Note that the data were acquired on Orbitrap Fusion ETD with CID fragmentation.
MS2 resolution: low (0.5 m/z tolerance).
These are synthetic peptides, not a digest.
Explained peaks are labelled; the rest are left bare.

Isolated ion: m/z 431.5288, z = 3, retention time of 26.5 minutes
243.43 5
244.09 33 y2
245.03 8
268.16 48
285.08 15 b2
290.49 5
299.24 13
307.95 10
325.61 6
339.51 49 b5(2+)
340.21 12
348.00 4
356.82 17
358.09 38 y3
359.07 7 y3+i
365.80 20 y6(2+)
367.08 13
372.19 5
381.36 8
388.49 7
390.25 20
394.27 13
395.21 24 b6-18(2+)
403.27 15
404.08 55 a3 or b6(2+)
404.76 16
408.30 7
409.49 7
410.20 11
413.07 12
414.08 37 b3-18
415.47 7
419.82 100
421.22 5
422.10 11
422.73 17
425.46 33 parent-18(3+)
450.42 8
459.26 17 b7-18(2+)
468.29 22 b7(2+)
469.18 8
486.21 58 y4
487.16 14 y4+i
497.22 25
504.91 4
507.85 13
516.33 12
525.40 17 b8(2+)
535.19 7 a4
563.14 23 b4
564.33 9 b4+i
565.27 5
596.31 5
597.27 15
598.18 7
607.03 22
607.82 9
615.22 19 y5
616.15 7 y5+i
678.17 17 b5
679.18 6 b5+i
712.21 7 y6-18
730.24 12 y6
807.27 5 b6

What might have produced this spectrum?
FHFMDEQNPK (prob. 99%)

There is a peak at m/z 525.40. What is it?
Identity of m/z 525.40: b8(2+) - the first 8 residues (FHFMDEQN), charge 2+.

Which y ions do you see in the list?
y2, y3, y4, y5 and y6.

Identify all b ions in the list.
b2, b4, b5, b6, b7 and b8.